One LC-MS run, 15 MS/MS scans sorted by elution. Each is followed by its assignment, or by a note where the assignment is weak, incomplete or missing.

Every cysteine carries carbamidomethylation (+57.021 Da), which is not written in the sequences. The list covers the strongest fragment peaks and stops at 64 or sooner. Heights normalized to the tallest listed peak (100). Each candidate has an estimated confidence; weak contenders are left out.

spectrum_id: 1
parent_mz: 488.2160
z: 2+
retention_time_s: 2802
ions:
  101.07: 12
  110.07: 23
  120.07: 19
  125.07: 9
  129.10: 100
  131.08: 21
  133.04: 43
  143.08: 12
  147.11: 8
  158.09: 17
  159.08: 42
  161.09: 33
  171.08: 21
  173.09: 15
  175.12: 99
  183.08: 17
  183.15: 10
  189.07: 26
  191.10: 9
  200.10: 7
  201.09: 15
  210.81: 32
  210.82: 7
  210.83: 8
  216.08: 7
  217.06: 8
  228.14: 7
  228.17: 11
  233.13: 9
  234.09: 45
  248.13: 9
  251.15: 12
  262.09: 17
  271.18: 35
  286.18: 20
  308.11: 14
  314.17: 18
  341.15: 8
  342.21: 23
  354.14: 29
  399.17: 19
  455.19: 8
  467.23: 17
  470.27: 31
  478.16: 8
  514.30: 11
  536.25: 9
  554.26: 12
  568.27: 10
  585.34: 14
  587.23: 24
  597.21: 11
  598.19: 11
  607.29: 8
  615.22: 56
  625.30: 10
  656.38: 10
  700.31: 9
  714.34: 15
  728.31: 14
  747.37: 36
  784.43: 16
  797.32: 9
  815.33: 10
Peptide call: CTTDHISAA 98%
Modifications: only the fixed ones | Calculated monoisotopic mass: 974.4127 Da | Precursor neutral mass: 974.417 Da
Annotation: y2 = 161.09, y3 = 248.13, y7 = 714.34, b2 = 262.09, b4 = 478.16, b5 = 615.22, b5^2+ = 308.11, b6 = 728.31, y2-H2O = 143.08, b5-H2O = 597.21, b7-H2O^2+ = 399.17, a1 = 133.04, a2 = 234.09, a5 = 587.23, a6 = 700.31, int(TDH) = 354.14, int(TTDH) = 455.19, int(TDHI) = 467.23, Imm-H = 110.07

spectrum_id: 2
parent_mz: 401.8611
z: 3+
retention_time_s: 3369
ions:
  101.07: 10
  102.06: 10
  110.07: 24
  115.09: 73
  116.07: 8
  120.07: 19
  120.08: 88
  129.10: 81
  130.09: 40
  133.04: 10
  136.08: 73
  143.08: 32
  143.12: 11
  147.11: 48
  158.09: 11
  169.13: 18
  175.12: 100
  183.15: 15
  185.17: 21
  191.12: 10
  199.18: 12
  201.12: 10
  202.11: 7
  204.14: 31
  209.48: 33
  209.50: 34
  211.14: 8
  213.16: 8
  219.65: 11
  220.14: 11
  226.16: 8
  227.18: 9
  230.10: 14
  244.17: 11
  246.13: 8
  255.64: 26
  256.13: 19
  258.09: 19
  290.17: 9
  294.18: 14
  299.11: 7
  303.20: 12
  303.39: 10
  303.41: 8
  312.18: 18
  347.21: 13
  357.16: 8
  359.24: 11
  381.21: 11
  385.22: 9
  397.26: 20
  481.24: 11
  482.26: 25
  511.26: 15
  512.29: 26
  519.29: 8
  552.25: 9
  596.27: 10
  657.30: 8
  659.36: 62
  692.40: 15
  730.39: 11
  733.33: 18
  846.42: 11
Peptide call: VPCIHDNGYK selected as M+1 95%
Modifications: only the fixed ones | Calculated monoisotopic mass: 1201.5550 Da | Precursor neutral mass: 1202.561 Da (M+1 peak)
Annotation: y1 = 147.11, y4 = 481.24, y5 = 596.27, y6 = 733.33, y7 = 846.42, y9^2+ = 552.25, b3 = 357.16, y1-H2O = 129.10, y1-NH3 = 130.09, a2 = 169.13, Imm-H = 110.07, Imm-C(cam) = 133.04, Imm-Y = 136.08

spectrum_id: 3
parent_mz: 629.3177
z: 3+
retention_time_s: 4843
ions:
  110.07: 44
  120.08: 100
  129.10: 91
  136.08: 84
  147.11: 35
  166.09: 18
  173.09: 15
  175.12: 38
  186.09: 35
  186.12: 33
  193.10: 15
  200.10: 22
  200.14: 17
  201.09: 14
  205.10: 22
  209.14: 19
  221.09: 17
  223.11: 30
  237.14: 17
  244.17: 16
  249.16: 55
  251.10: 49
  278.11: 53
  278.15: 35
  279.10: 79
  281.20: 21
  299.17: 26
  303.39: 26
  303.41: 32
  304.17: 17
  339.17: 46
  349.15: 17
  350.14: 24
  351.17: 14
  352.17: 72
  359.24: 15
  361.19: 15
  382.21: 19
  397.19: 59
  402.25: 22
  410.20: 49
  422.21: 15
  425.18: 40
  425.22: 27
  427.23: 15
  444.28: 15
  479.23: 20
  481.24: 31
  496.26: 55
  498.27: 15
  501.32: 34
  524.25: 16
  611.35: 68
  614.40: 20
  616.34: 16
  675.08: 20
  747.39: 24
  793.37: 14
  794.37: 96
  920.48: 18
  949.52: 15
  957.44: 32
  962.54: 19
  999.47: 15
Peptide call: GKLTQEDIDHMQEIAR selected as M+2 90%
Modifications: none | Calculated monoisotopic mass: 1882.9207 Da | Precursor neutral mass: 1884.931 Da (M+2 peak)
Annotation: y1 = 175.12, y3 = 359.24, y5 = 616.34, y6 = 747.39, y8 = 999.47, y13^2+ = 793.37, b2 = 186.12, b3-H2O = 281.20, Imm-H = 110.07

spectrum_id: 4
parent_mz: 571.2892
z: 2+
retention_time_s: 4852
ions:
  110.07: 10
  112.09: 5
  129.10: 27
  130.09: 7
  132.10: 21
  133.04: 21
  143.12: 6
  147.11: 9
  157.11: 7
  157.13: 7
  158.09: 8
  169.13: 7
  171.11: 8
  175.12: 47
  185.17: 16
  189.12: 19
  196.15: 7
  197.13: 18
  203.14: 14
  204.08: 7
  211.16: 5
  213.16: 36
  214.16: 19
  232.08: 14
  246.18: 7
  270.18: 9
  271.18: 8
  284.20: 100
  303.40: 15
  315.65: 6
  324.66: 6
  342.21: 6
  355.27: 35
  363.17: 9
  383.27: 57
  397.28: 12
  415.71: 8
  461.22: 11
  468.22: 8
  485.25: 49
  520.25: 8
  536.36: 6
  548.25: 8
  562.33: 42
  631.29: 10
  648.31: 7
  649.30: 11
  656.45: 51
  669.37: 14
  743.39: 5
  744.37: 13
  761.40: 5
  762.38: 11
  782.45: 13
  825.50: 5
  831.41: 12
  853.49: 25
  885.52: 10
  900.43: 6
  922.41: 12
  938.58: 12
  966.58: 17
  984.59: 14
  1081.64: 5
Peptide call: QIEGHTICAL 80%
Precursor neutral mass: 1140.564 Da
Annotation: y1 = 132.10, y2 = 203.14, y3 = 363.17, y8 = 900.43, b5-NH3 = 548.25, b6-H2O = 648.31, b6-NH3 = 649.30, b6-H2O^2+ = 324.66, b7-H2O = 761.40, b7-NH3 = 762.38, b8-NH3 = 922.41, b8-H2O^2+ = 461.22, a2 = 214.16, Imm-H = 110.07, Imm-C(cam) = 133.04

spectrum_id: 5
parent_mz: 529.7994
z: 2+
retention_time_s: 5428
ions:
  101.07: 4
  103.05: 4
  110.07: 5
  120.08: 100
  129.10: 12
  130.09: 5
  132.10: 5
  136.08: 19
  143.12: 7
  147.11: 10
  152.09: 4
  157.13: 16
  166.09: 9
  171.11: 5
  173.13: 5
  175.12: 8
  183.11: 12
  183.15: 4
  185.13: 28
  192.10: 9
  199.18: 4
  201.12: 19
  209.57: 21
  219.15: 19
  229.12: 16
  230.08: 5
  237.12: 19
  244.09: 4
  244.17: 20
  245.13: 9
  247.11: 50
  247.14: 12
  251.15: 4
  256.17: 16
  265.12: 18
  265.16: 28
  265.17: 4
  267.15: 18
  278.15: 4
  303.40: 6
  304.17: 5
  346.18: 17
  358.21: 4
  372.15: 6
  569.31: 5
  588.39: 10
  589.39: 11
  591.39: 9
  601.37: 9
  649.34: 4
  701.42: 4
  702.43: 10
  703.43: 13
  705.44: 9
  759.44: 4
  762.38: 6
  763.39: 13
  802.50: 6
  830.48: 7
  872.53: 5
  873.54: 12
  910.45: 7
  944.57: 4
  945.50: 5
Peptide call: LDAGTPFIPK 98%
Modifications: none | Calculated monoisotopic mass: 1057.5808 Da | Precursor neutral mass: 1057.584 Da
Annotation: y1 = 147.11, y2 = 244.17, y5 = 601.37, y6 = 702.43, y7 = 759.44, y8 = 830.48, b2 = 229.12, y1-H2O = 129.10, y1-NH3 = 130.09, a2 = 201.12, int(DAG) = 244.09, int(TPF) = 346.18, int(PFI) = 358.21, Imm-F = 120.08

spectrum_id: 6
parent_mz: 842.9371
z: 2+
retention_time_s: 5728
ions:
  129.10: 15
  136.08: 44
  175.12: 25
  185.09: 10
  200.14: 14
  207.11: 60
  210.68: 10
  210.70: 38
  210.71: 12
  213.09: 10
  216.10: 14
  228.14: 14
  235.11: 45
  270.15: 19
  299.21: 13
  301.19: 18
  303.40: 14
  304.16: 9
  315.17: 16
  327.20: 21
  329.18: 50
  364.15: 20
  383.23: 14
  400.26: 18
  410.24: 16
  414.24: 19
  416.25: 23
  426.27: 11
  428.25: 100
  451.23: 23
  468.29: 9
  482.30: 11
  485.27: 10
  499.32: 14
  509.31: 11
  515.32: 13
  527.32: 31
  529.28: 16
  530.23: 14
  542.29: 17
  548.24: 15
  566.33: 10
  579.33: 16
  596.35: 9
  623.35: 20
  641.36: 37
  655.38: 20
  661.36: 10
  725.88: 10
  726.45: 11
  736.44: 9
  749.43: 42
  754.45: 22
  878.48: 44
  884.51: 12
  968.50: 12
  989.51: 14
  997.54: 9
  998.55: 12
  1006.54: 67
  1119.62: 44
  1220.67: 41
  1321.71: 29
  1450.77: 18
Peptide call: AYETTLQEGLKFER 99%
Modifications: none | Calculated monoisotopic mass: 1683.8468 Da | Precursor neutral mass: 1683.860 Da
Annotation: y1 = 175.12, y2 = 304.16, y3 = 451.23, y4 = 579.33, y6 = 749.43, y7 = 878.48, y8 = 1006.54, y9 = 1119.62, y10 = 1220.67, y11 = 1321.71, y11^2+ = 661.36, y12 = 1450.77, y12^2+ = 725.88, b2 = 235.11, b3 = 364.15, y8-NH3 = 989.51, b5-H2O = 548.24, a2 = 207.11, int(GLK) = 299.21, int(EGLK) = 428.25, Imm-Y = 136.08

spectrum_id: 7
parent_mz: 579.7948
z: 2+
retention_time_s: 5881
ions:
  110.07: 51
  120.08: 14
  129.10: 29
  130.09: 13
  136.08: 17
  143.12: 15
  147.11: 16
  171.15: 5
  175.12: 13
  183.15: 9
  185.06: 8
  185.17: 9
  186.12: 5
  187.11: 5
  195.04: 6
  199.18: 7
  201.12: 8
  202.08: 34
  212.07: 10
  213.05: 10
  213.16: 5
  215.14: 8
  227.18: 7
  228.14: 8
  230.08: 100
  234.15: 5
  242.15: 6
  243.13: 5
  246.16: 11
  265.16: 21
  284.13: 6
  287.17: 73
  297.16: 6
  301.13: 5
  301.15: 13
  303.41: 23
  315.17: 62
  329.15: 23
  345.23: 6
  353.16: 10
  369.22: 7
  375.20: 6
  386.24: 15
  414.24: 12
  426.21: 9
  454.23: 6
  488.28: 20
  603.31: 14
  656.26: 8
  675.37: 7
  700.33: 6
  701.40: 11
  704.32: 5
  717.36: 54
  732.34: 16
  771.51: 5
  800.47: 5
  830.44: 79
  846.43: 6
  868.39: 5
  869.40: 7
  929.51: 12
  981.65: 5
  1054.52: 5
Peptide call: DNVLNDLEAR 99%
Modifications: none | Calculated monoisotopic mass: 1157.5677 Da | Precursor neutral mass: 1157.575 Da
Annotation: y1 = 175.12, y2 = 246.16, y3 = 375.20, y4 = 488.28, y5 = 603.31, y6 = 717.36, y7 = 830.44, y8 = 929.51, b2 = 230.08, b3 = 329.15, y6-NH3 = 700.33, b2-H2O = 212.07, b2-NH3 = 213.05, a2 = 202.08, a3 = 301.15, int(VL-CO) = 185.17, int(VL) = 213.16, int(LE-CO) = 215.14, int(LN) = 228.14, int(LE) = 243.13

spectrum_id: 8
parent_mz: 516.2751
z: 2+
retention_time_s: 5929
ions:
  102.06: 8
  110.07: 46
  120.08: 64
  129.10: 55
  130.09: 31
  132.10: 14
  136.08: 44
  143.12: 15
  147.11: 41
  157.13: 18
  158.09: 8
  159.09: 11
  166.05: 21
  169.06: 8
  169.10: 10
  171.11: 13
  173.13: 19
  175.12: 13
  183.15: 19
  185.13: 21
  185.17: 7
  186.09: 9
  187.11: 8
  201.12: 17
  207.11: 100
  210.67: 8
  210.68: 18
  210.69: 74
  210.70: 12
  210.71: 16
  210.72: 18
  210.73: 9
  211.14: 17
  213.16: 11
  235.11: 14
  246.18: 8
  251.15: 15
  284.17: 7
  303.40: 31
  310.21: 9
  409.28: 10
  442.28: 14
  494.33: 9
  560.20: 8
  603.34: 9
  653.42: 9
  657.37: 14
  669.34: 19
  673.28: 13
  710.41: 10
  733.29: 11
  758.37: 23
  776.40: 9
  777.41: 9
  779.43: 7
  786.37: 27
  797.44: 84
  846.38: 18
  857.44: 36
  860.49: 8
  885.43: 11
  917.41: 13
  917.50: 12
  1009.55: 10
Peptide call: SFSTDLLVK and a sodium ion in place of a proton (+21.982 Da), position not fixed by the fragments 90%
Precursor neutral mass: 1030.536 Da
Annotation: y1 = 147.11, y2 = 246.18, y6 = 710.41, y7 = 797.44, b2 = 235.11, b5 = 560.20, b6 = 673.28, b7 = 786.37, b8 = 885.43, y1-H2O = 129.10, y1-NH3 = 130.09, y7-H2O = 779.43, a2 = 207.11, a7 = 758.37, a8 = 857.44, Imm-F = 120.08

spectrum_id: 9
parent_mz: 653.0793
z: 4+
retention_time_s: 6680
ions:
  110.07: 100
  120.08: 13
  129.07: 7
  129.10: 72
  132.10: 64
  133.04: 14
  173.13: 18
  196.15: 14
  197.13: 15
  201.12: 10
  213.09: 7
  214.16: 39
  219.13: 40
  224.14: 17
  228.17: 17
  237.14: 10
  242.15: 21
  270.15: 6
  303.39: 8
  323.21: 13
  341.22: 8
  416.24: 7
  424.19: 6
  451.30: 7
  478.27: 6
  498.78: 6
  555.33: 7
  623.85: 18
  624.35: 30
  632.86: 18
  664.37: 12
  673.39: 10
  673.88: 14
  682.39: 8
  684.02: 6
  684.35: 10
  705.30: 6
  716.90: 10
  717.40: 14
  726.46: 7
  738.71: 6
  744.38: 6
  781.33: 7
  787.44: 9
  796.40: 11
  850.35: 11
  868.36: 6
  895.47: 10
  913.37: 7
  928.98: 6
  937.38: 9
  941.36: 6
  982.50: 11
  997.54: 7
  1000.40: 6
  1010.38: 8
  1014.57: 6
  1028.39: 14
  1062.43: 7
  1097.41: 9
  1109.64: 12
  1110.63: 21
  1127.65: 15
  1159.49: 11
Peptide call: QIVKPDVSFIHVSPPDNHGYCSL 99%
Modifications: only the fixed ones | Calculated monoisotopic mass: 2608.2744 Da | Precursor neutral mass: 2608.288 Da
Annotation: y1 = 132.10, y2 = 219.13, y7 = 850.35, y9 = 1062.43, y10 = 1159.49, b2 = 242.15, b3 = 341.22, b9 = 1014.57, b10 = 1127.65, b11^2+ = 632.86, b12^2+ = 682.39, b20^3+ = 744.38, y2-H2O = 201.12, b2-H2O = 224.14, b3-H2O = 323.21, b4-H2O = 451.30, b6-NH3 = 664.37, b9-NH3 = 997.54, b9-H2O^2+ = 498.78, b10-H2O = 1109.64, b10-NH3 = 1110.63, b10-H2O^2+ = 555.33, b11-H2O^2+ = 623.85, b11-NH3^2+ = 624.35, b12-H2O^2+ = 673.39, b12-NH3^2+ = 673.88, b13-H2O^2+ = 716.90, b13-NH3^2+ = 717.40, b17-NH3^2+ = 928.98, a2 = 214.16, int(PD) = 213.09, int(VK) = 228.17, int(HV) = 237.14, int(PPDN) = 424.19, Imm-H = 110.07, Imm-F = 120.08, Imm-C(cam) = 133.04

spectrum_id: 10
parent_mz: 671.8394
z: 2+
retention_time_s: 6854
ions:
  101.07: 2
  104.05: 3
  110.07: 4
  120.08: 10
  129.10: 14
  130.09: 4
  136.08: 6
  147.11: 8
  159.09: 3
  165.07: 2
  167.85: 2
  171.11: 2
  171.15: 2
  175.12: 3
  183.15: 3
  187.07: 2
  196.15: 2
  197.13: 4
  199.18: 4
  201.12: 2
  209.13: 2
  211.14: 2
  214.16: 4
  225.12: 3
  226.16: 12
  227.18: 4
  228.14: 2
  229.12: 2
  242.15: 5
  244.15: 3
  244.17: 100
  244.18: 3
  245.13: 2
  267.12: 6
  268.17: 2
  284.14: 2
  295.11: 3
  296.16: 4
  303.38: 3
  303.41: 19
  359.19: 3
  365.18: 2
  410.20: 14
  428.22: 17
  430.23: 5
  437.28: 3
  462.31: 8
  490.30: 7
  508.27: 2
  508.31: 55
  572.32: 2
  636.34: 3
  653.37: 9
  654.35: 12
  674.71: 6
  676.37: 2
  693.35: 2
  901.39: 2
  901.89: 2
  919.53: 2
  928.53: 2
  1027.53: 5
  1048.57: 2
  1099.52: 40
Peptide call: no reliable match
Precursor neutral mass: 1341.664 Da

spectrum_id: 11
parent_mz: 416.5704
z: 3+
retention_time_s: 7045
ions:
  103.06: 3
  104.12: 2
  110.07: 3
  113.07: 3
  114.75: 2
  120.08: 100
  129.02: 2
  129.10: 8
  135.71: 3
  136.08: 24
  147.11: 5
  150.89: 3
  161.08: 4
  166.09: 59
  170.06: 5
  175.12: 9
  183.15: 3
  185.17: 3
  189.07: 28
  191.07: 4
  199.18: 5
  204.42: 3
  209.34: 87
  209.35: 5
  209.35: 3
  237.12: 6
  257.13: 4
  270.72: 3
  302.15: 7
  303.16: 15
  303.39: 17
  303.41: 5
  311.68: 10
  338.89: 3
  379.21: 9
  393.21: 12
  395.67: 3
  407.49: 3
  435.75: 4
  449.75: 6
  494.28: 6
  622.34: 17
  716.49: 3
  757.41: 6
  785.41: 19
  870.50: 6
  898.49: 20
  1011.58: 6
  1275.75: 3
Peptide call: SRHLQYLLAF 99%
Modifications: none | Calculated monoisotopic mass: 1246.6822 Da | Precursor neutral mass: 1246.689 Da
Annotation: y1 = 166.09, y2 = 237.12, b4 = 494.28, b5 = 622.34, b5^2+ = 311.68, b6 = 785.41, b6^2+ = 393.21, b7 = 898.49, b7^2+ = 449.75, b8 = 1011.58, a6 = 757.41, a7 = 870.50, int(HLQ) = 379.21, Imm-H = 110.07, Imm-F = 120.08, Imm-Y = 136.08

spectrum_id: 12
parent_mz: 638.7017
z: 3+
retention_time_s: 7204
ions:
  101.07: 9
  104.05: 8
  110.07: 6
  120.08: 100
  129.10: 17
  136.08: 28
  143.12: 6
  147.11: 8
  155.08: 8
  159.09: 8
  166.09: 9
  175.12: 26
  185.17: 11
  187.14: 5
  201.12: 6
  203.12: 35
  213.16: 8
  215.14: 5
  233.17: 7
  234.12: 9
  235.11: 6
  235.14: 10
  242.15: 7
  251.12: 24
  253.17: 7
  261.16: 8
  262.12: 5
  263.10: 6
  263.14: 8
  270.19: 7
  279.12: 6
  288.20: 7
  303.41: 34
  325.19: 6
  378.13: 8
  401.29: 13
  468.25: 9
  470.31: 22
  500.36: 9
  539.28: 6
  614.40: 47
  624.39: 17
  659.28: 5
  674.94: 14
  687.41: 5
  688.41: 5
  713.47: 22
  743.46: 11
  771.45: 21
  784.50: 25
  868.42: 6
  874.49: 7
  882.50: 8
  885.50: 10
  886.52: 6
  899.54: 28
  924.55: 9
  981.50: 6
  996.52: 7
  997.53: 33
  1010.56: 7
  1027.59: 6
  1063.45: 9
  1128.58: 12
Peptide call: LRLSPGFNQDAVNVILR selected as M+2 99%
Modifications: none | Calculated monoisotopic mass: 1911.0690 Da | Precursor neutral mass: 1913.083 Da (M+2 peak)
Annotation: y1 = 175.12, y2 = 288.20, y3 = 401.29, y4 = 500.36, y5 = 614.40, y6 = 713.47, y7 = 784.50, y8 = 899.54, y9 = 1027.59, b2 = 270.19, b4 = 470.31, b6 = 624.39, b7 = 771.45, b8 = 885.50, b10 = 1128.58, y9-NH3 = 1010.56, b2-NH3 = 253.17, b9-NH3 = 996.52, a7 = 743.46, int(PG) = 155.08, int(VI-CO) = 185.17, int(LS) = 201.12, int(VI) = 213.16, int(FN-CO) = 234.12, int(FN) = 262.12, int(PGFNQD) = 659.28, Imm-Q = 101.07, Imm-F = 120.08, b9-NH3 iso1 = 997.53

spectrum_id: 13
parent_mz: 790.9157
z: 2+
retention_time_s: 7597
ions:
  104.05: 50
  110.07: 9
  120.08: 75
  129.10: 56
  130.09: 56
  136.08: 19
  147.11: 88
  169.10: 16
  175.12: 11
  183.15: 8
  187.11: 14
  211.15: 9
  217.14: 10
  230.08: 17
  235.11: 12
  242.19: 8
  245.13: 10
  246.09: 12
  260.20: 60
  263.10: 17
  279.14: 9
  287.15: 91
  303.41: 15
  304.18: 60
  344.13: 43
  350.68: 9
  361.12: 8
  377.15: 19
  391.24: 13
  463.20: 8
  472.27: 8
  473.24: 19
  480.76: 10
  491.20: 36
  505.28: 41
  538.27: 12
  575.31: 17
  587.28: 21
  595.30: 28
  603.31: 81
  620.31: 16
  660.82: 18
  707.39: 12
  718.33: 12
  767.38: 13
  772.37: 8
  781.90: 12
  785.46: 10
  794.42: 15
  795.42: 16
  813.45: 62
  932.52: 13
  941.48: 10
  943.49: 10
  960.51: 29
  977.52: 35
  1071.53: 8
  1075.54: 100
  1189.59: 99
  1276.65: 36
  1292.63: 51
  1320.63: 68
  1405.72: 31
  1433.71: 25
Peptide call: FRPAMPLFDNMIK selected as M+1 99%
Modifications: none | Calculated monoisotopic mass: 1578.8051 Da | Precursor neutral mass: 1579.817 Da (M+1 peak)
Annotation: y1 = 147.11, y2 = 260.20, y3 = 391.24, y4 = 505.28, y5 = 620.31, y6 = 767.38, y8 = 977.52, y11 = 1276.65, b2 = 304.18, b4 = 472.27, b5 = 603.31, b6^2+ = 350.68, b7 = 813.45, b8 = 960.51, b8^2+ = 480.76, b9 = 1075.54, b9^2+ = 538.27, b10 = 1189.59, b10^2+ = 595.30, b11 = 1320.63, b11^2+ = 660.82, b12 = 1433.71, y1-H2O = 129.10, y1-NH3 = 130.09, y2-H2O = 242.19, b2-NH3 = 287.15, b8-NH3 = 943.49, a5 = 575.31, a8 = 932.52, a11 = 1292.63, a12 = 1405.72, precursor-NH3^2+ = 781.90, int(PA) = 169.10, int(PL-CO) = 183.15, int(PL) = 211.15, int(DN) = 230.08, int(FD-CO) = 235.11, int(NM) = 246.09, int(FD) = 263.10, int(DNM) = 361.12, int(FDN) = 377.15, int(PLFD) = 473.24, int(PLFDN) = 587.28, int(PLFDNM) = 718.33, Imm-M = 104.05, Imm-F = 120.08

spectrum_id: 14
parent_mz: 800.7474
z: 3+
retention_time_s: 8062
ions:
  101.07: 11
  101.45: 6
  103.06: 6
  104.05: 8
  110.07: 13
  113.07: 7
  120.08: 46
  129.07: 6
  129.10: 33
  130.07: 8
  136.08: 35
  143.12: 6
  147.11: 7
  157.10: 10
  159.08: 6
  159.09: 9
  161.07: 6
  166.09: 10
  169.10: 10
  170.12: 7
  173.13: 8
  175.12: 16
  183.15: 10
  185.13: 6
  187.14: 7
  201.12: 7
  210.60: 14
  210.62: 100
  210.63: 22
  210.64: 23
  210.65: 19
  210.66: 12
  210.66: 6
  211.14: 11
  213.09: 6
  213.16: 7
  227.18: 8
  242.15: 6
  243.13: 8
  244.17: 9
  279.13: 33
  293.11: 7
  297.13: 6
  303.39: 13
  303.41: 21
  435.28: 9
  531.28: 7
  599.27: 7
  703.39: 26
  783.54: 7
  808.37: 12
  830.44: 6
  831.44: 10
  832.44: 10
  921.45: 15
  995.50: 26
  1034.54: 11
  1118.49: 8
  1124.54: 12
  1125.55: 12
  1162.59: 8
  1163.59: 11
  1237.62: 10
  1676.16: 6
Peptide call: FRYPEDILQLEYEPNFAVR selected as M+1 99%
Modifications: none | Calculated monoisotopic mass: 2398.1957 Da | Precursor neutral mass: 2399.220 Da (M+1 peak)
Annotation: y1 = 175.12, y6 = 703.39, y7 = 832.44, y8 = 995.50, y9 = 1124.54, y10 = 1237.62, b6 = 808.37, b7 = 921.45, b8 = 1034.54, b9 = 1162.59, Imm-Q = 101.07, Imm-F = 120.08, Imm-Y = 136.08, y9 iso1 = 1125.55, b9 iso1 = 1163.59

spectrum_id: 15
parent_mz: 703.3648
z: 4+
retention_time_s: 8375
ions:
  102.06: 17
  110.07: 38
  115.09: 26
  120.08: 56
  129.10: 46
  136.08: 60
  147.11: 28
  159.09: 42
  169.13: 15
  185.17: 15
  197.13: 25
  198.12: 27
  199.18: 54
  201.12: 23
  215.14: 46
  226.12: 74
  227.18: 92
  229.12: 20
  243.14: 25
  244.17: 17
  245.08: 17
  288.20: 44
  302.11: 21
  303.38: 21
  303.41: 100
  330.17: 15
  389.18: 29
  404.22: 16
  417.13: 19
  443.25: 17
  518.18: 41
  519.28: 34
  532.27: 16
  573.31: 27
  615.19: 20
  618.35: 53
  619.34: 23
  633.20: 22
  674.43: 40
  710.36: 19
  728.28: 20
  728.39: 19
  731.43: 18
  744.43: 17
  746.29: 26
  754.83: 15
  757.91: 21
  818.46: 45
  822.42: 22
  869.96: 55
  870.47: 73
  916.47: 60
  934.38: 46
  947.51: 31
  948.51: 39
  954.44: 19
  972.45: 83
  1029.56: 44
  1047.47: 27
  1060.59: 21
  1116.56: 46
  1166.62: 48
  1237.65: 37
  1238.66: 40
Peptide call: ILIDTGDEDVPQYIAHLGDVLQQEK selected as M+1 99%
Modifications: none | Calculated monoisotopic mass: 2808.4182 Da | Precursor neutral mass: 2809.430 Da (M+1 peak)
Annotation: y1 = 147.11, y3 = 404.22, y4 = 532.27, y6 = 744.43, y8 = 916.47, y9 = 1029.56, y10 = 1166.62, y11 = 1237.65, y15^2+ = 869.96, b2 = 227.18, b7 = 728.39, b9 = 972.45, y1-H2O = 129.10, b9-H2O = 954.44, a2 = 199.18, int(IDT) = 330.17, int(PQY) = 389.18, int(GDED) = 417.13, int(LIDT) = 443.25, int(PQYIA) = 573.31, int(PQYIAH) = 710.36, Imm-E = 102.06, Imm-H = 110.07, Imm-Y = 136.08, y15^2+ iso1 = 870.47, y11 iso1 = 1238.66

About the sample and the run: Taxonomy: Drosophila melanogaster. Larvae grown on holidic food with light or isotope-labelled serine; total larval proteins reduced, alkylated, trypsin-digested, desalted on C18; LC-MS/MS on Q Exactive HF. Proteins were digested with trypsin. Tandem mass spectra were obtained by HCD.